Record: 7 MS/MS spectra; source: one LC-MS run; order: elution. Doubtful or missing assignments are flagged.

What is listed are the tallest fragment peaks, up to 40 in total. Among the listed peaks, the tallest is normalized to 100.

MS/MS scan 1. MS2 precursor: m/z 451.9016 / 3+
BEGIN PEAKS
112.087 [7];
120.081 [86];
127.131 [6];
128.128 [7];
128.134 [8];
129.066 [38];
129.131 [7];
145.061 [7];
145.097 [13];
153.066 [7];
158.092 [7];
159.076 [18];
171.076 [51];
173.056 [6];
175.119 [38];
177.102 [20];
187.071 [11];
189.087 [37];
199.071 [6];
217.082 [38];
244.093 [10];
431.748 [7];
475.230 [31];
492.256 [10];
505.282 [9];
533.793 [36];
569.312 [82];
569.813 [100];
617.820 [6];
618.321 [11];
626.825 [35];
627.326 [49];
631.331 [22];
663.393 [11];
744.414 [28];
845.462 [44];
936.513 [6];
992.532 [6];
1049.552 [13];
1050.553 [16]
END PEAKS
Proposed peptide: TDAGFTLRW(diox)VR
Certainty: high, 90%
Peak annotations:
* 569.813 = y9++ 13C
* 120.081 = immonium F
* 569.312 = y9++
* 627.326 = y10++ 13C
* 845.462 = y6-NH3
* 129.066 = int AG
* 217.082 = b2
* 175.119 = y1
* 189.087 = a2
* 533.793 = y8++
* 626.825 = y10++
* 475.230 = y3-NH3
* 744.414 = y5-NH3
* 631.331 = y4-NH3
* 159.076 = int DA-CO
* 1050.553 = y8-NH3 13C
* 1049.552 = y8-NH3
* 187.071 = int DA
* 492.256 = y3
* 244.093 = int DAG
* 505.282 = y7++
* 431.748 = y6++
* 112.087 = immonium R-NH3
* 158.092 = y1-NH3
* 992.532 = y7-NH3
* 617.820 = y10-H2O++
* 199.071 = b2-H2O

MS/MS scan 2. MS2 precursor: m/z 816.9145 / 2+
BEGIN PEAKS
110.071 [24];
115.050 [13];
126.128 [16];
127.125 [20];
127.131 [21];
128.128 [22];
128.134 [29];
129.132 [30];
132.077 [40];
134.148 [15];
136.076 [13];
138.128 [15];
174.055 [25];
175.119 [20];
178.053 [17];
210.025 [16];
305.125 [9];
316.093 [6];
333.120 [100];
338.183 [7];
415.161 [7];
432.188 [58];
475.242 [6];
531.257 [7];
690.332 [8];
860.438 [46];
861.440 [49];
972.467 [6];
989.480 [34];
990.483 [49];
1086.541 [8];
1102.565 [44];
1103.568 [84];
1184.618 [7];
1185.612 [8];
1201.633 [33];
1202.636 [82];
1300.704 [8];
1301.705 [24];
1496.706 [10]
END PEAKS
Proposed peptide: NW(diox)VVLEGLNTHYR
Certainty: high, 90%
Peak annotations:
* 333.120 = b2
* 432.188 = b3
* 861.440 = y7 13C
* 860.438 = y7
* 1102.565 = y9
* 989.480 = y8
* 1201.633 = y10
* 110.071 = immonium H
* 175.119 = y1
* 136.076 = immonium Y
* 305.125 = a2
* 690.332 = y5
* 1300.704 = y11
* 531.257 = b4
* 338.183 = y2
* 415.161 = b3-NH3
* 475.242 = y3
* 316.093 = b2-NH3

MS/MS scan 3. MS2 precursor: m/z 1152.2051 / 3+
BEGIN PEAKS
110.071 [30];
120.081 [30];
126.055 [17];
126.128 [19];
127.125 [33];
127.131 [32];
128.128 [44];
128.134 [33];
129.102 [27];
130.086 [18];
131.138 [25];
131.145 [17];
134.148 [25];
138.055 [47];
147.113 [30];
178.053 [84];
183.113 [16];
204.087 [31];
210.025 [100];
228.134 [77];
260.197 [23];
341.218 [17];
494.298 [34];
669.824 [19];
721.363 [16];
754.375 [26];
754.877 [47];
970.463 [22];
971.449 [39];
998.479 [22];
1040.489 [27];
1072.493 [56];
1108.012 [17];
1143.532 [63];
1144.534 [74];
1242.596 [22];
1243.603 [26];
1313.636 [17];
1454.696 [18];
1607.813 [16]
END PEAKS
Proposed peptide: AGVLAGHDNRVSC(cam)LGVTDDGM(ox)AVATGSW(diox)DSFLK
Certainty: very low, 35%
Other candidates: another sequence or form - moderate, 65%
Peak annotations:
* 228.134 = b3
* 1144.534 = y10 13C
* 1143.532 = y10
* 1072.493 = y9
* 754.877 = b15++ 13C
* 971.449 = y8
* 494.298 = y4
* 147.113 = y1
* 120.081 = immonium F
* 110.071 = immonium H
* 129.102 = y1-H2O
* 754.375 = b15++
* 1243.603 = y11 13C
* 260.197 = y2
* 1242.596 = y11
* 130.086 = y1-NH3
* 341.218 = b4
* 1313.636 = y12
* 721.363 = b8

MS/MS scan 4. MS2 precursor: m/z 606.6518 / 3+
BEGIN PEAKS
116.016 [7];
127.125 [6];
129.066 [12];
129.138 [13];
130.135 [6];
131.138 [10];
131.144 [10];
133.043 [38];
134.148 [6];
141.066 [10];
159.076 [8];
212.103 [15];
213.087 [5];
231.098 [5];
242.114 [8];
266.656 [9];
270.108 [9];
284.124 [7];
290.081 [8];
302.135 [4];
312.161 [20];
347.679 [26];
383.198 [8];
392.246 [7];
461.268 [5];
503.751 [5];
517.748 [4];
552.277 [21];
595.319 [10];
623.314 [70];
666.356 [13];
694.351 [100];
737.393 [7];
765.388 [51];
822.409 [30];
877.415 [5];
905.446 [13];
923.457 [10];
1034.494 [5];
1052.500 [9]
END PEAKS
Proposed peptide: STLSVIPSGVQW(diox)IQDR
Certainty: very low, 35%
Other candidates: KAAAEASRQGAAASGASASR - very low, 5%; another sequence or form - low, 60%
Another sequence also explains some of the peaks.
Peak annotations under the best match:
* 877.415 = y6

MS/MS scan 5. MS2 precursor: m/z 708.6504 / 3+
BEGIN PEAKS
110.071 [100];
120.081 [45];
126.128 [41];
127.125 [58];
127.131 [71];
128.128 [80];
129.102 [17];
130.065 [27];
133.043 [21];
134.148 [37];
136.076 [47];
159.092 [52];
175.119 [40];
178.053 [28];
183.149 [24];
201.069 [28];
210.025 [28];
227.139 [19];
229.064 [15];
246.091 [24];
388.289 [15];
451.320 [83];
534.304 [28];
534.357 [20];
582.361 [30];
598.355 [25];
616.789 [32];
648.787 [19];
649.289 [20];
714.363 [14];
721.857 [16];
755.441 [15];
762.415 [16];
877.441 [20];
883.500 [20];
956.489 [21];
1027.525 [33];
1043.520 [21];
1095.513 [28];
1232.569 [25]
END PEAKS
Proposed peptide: no peptide assigned

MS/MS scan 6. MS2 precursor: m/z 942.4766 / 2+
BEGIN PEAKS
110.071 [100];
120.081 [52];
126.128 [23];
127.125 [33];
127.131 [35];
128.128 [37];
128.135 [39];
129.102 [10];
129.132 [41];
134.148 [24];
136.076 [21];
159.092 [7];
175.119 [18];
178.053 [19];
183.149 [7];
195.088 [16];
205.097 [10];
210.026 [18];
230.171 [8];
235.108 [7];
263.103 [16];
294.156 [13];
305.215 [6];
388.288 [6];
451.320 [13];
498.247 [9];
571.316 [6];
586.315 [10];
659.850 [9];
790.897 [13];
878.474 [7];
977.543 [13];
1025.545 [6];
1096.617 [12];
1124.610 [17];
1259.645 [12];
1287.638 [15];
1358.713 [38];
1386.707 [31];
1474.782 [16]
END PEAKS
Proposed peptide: FDFPDELRPAVVHGVW
Certainty: high, 85%
Other candidates: another sequence or form - very low, 15%
Peak annotations:
* 110.071 = immonium H
* 120.081 = immonium F
* 1358.713 = a12
* 1386.707 = b12
* 1474.782 = y13
* 263.103 = b2
* 1287.638 = b11
* 790.897 = b14++
* 294.156 = int VHG
* 1259.645 = a11
* 205.097 = y1
* 498.247 = y4
* 159.092 = immonium W
* 235.108 = a2

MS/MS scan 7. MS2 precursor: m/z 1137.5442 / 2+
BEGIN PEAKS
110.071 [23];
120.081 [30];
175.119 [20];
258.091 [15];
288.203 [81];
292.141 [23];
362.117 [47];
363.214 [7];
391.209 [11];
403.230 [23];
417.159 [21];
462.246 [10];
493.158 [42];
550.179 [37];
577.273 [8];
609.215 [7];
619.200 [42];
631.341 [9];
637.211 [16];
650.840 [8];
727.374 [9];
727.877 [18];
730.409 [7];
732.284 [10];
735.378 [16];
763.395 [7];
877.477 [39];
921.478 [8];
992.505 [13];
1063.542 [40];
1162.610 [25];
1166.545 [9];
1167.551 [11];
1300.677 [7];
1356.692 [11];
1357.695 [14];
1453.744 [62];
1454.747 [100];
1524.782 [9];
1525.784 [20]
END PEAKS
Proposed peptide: C(pyrocam)AFMGSLAPGHVADFVLDDLR
Certainty: moderate, 70%
Other candidates: another sequence or form - very low, 30%
Peak annotations:
* 1454.747 = y13 13C
* 288.203 = y2
* 1453.744 = y13
* 362.117 = b3
* 619.200 = b6-H2O
* 493.158 = b4
* 1063.542 = y9
* 877.477 = y7
* 550.179 = b5
* 120.081 = immonium F
* 1162.610 = y10
* 110.071 = immonium H
* 292.141 = int PGH
* 403.230 = y3
* 175.119 = y1
* 637.211 = b6
* 1357.695 = y12 13C
* 992.505 = y8
* 391.209 = int PGHV
* 1356.692 = y12
* 462.246 = int PGHVA
* 732.284 = b7-H2O
* 1524.782 = y14
* 727.374 = y13++
* 631.341 = y5
* 577.273 = int PGHVAD
* 609.215 = a6
* 730.409 = y6

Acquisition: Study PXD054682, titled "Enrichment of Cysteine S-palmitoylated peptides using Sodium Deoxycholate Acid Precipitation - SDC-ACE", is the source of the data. Species in the dataset: Acyrthosiphon pisum and Mus musculus. Sample conditions: material: tissue membrane protein fraction (pooled TMT mix of six tissues); tmt channels: kidney, heart, brain, liver, brown adipose tissue, white adipose tissue (2 replicates each), tissue mixture; extract: SDC-ACE enriched de-palmitoylated peptides; method: TMTpro labelling, high pH RP fractionation, Orbitrap Exploris 480, HCD; fraction: high pH fraction 02. The peptides come from proteins digested with trypsin. Fragmentation: HCD.